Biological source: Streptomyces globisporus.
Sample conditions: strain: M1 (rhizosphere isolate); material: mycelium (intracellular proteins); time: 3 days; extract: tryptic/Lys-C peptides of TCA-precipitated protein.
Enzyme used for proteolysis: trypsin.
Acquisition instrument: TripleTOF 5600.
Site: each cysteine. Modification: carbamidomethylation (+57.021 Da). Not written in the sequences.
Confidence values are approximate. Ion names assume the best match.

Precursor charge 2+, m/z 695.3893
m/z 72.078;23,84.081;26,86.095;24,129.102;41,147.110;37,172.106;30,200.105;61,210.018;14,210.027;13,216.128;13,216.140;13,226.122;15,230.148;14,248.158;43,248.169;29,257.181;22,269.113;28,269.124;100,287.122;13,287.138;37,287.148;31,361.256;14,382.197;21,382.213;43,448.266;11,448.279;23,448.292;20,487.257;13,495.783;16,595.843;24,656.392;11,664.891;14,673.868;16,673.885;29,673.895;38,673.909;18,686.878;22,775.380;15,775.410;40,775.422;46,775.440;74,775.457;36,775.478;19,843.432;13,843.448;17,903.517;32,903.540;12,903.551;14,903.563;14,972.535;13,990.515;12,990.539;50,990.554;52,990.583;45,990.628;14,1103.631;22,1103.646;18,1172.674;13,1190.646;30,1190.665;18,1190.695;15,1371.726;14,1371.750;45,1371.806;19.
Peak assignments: 147.110 is y1 +K; 248.158 is y2 +T; 448.279 is y4 +SL; 775.422 is y8; 903.517 is y9 +K; 990.554 is y10 +S; 495.783 is y10 2+; 1103.646 is y11 +L; 1190.665 is y12 +S; 595.843 is y12 2+; 200.105 is b2 +[Carbamyl]-GV; 287.138 is b3 +S; 487.257 is b5 +LS; 843.432 is b9; 129.102 is y1-H2O; 230.148 is y2-H2O; 972.535 is y10-H2O; 1172.674 is y12-H2O; 269.124 is b3-H2O; 382.213 is b4-H2O; 172.106 is a2; 686.878 is precursor-NH3 2+; 72.078 is immonium V; 84.081 is immonium K-NH3; 86.095 is immonium L/I
Interpretation: [Carbamyl]-GVSLSKGGNVSLTK
Assignment confidence: 90%
Other possibilities: none
PTMs: carbamylation on the N-terminus
Monoisotopic mass: 1388.7623 Da
Precursor error: +1.2 ppm
Intensity explained: 47%
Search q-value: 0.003
Measured neutral mass: 1388.764 Da
Order not fixed by the main ion series: G1-V2, G7-N9, S11-L12